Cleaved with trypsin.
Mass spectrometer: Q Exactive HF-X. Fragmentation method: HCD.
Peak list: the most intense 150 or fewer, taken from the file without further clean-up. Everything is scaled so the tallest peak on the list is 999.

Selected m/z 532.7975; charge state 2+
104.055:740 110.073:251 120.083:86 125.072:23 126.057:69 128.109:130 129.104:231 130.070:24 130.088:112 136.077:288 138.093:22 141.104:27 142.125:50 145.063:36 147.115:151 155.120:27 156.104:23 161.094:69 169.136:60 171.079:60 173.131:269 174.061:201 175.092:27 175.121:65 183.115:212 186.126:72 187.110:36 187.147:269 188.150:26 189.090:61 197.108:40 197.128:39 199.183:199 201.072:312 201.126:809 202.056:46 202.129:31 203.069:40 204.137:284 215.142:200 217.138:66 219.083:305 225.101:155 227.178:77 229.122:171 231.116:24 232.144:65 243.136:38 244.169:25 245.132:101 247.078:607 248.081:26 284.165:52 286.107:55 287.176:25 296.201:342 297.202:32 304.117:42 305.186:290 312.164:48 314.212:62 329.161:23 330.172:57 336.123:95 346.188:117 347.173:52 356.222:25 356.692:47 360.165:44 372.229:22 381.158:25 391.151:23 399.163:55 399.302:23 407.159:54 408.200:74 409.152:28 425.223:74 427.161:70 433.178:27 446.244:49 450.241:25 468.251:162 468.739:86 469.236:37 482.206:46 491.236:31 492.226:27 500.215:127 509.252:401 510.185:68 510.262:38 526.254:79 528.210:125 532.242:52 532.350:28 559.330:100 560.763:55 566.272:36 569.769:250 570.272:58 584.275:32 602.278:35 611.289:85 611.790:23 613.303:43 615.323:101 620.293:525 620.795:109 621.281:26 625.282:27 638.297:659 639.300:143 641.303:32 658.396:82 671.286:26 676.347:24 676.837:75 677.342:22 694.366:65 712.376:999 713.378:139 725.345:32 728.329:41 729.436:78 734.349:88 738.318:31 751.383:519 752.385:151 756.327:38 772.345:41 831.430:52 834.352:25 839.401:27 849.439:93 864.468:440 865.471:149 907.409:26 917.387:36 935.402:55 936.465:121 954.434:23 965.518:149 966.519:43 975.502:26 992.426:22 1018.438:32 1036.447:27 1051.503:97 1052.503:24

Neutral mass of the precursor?
1063.580 Da. Working: subtract the proton mass 1.00728 from the m/z, then multiply by 2.

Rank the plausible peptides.
VTLIEYGNR
ID confidence: 99%

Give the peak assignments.
175.121 y1, 346.188 y3, 509.252 y4, 638.297 y5, 751.383 y6, 864.468 y7, 965.518 y8, 201.126 b2, 314.212 b3, 329.161 y3-NH3, 492.226 y4-NH3, 620.293 y5-H2O, 734.349 y6-NH3, 183.115 b2-H2O, 296.201 b3-H2O, 173.131 a2, 356.222 internal LIE, 136.077 imm Y, 202.129 b2 isotope, 297.202 b3-H2O isotope, 639.300 y5 isotope, 752.385 y6 isotope, 865.471 y7 isotope, 966.519 y8 isotope
Probable second peptide in the scan: MDITSDSHPFYTGK/3 at m/z 533.59, with 147.115 y1, 204.137 y2, 247.078 b2, 305.186 y3, 360.165 b3, 468.251 y4, 615.323 y5, 712.376 y6, 849.439 y7, 936.465 y8, 1051.503 y9